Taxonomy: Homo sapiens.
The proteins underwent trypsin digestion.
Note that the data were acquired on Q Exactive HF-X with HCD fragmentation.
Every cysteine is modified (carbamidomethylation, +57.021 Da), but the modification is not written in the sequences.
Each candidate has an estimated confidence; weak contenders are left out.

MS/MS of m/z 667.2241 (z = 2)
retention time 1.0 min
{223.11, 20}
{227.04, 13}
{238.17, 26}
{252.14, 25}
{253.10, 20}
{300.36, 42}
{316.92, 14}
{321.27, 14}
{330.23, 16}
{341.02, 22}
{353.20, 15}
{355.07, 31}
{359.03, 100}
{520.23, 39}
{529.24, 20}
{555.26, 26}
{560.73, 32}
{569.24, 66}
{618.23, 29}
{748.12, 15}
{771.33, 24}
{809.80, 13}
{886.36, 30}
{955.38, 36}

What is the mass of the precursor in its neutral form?
1332.434 Da, which is the difference m/z − 1.00728 multiplied by 2.

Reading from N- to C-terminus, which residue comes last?
The residue is lysine (K).

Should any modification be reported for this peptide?
Yes - phosphorylation on S1, phosphorylation on S3 and a SILAC label on K11.

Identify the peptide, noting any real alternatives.
* S[Phospho]LS[Phospho]DSESDDSK[Label:2H(4)] [very strong, 99%]

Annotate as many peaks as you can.
238.17 (y2); 353.20 (y3); 555.26 (y5); 771.33 (y7); 886.36 (y8); 955.38 (y9-H3PO4); 253.10 (a2); 618.23 (prec-H3PO4++)

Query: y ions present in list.
y2, y3, y5, y7 and y8.